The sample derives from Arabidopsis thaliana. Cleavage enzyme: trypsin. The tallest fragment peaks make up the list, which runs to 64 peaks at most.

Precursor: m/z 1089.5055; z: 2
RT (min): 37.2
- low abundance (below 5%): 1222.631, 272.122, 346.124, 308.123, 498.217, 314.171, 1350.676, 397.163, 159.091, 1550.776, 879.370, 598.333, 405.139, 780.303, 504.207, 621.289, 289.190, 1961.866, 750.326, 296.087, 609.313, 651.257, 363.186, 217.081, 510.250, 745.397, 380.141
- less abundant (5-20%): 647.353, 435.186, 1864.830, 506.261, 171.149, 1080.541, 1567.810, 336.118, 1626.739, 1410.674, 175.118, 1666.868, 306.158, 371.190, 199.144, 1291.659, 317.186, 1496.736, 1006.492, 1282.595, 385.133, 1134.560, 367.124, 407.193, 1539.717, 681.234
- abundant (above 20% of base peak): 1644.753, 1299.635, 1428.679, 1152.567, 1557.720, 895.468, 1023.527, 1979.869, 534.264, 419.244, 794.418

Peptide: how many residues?
18 residues.

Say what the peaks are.
y1 +R 175.118, y2 +M 306.158, y3 +L 419.244, y5 +LD 647.353, y6 +F 794.418, y7 +T 895.468, y8 +Q 1023.527, y9 +E 1152.567, y10 +F 1299.635, y11 +E 1428.679, y12 +E 1557.720, y15 +GYS 1864.830, y16 +D 1979.869, b2 +VV 199.144, b3 +D 314.171, b4 +G 371.190, b6 +YS 621.289, b7 +E 750.326, b8 +E 879.370, b14 1644.753, y8-NH3 1006.492, y9-H2O 1134.560, y11-H2O 1410.674, y12-H2O 1539.717, y16-H2O 1961.866, b14-H2O 1626.739, a2 171.149, int SE 217.081, int VDG 272.122, int GYS 308.123, int DGY 336.118, int SEE 346.124, int VDGY 435.186

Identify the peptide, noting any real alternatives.
VVDGYSEEFEQTFLDLMR
Confidence: 99%
Other contenders: none

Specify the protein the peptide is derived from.
KIN17-like protein (KIN17, Q9ZVU5), residues 64 to 81 (other genes whose proteins hold it: 1).

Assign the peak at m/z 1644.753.
m/z 1644.753 is labelled b14, which refers to the first 14 residues (VVDGYSEEFEQTFL), charge 1+.

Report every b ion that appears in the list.
b2, b3, b4, b6, b7, b8 and b14.

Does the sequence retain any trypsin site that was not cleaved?
Missed sites: 0.